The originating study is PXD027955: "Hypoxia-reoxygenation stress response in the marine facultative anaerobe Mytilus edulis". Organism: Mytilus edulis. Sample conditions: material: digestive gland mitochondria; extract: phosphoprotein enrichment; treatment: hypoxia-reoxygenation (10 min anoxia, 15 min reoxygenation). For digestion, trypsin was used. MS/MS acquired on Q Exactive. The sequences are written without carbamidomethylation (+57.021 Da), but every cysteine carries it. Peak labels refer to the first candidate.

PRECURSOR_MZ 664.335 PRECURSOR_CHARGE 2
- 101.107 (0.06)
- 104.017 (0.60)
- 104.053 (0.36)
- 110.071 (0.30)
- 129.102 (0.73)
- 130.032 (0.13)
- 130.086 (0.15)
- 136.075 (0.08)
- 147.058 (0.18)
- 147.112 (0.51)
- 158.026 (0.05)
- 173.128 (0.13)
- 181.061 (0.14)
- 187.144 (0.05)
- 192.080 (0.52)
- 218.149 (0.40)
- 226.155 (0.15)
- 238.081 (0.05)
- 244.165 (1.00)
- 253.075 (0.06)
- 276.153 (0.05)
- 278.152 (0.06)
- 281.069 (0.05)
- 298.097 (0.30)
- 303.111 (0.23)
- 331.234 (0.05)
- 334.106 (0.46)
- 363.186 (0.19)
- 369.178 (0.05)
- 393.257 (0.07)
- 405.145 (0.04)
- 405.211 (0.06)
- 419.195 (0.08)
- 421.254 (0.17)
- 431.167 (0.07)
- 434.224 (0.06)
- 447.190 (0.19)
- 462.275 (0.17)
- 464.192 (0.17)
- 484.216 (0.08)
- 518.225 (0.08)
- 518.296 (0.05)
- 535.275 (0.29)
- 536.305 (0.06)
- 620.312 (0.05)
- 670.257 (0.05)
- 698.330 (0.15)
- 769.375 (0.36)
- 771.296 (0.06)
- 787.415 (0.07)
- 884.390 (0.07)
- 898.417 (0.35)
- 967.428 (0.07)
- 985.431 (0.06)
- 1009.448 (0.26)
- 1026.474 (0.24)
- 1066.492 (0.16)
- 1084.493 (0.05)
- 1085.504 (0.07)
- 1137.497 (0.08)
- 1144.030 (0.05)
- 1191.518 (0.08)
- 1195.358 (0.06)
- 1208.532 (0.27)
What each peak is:
mz,ion
147.112,y1 +K
244.165,y2 +P
298.097,b2 +CH
670.257,b5 +KED
771.296,b6 +T
884.390,b7 +I
985.431,b8 +T
1084.493,b9 +V
129.102,y1-H2O
130.086,y1-NH3
226.155,y2-H2O
967.428,b8-H2O
484.216,b8-H2O 2+
1066.492,b9-H2O
101.107,Imm-K
110.071,Imm-H
1085.504,b9 isotope
Suggested sequence: CHKEDTITVPK
How sure: secure, 99%
Calculated monoisotopic mass: 1326.6602 Da
Matched intensity: 34%
Backbone bonds with an ion: 7 of 10